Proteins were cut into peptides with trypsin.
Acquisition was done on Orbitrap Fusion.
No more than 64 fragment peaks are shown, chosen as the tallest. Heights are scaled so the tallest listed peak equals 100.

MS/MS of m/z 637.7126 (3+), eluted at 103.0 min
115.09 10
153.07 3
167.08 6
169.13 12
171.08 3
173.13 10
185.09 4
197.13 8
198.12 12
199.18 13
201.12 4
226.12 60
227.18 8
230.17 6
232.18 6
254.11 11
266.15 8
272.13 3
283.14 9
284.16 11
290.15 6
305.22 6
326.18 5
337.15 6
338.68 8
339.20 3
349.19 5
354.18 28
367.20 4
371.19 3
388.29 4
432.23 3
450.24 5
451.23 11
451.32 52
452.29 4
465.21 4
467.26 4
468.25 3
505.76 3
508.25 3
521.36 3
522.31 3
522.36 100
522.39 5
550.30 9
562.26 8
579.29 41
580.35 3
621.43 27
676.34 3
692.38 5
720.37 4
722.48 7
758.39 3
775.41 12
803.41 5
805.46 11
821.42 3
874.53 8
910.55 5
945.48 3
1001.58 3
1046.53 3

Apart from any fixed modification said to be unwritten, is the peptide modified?
Yes, specifically a TMTpro tag on K16.

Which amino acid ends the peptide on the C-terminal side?
The residue is lysine (K).

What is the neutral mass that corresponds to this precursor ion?
1910.116 Da = 3 × (m/z − 1.00728).

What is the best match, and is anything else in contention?
ILPQPQGAPVSTTVAK[+304.2071] (99%)

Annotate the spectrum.
a2 at 199.18, internal-GAP at 226.12, b2 at 227.18, internal-PVS-H2O at 266.15, internal-PQG at 283.14, internal-PVS at 284.16, intact tag at 305.22, internal-LPQ at 339.20, internal-QPQ at 354.18, internal-PQPQ at 451.23, y1 at 451.32, b4 at 452.29, internal-PQPQG at 508.25, y2 at 522.36, internal-PQGAPV at 550.30, internal-PQPQGA at 579.29, y3 at 621.43, y4 at 722.48, b8 at 805.46, y6 at 910.55, b10 at 1001.58

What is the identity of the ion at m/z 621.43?
The ion y3 accounts for m/z 621.43: the last 3 residues (VAK), charge 1+.

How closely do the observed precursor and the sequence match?
Compared with the calculated m/z (637.7127), the error amounts to -0.1 ppm.

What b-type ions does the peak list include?
b2, b4, b8 and b10.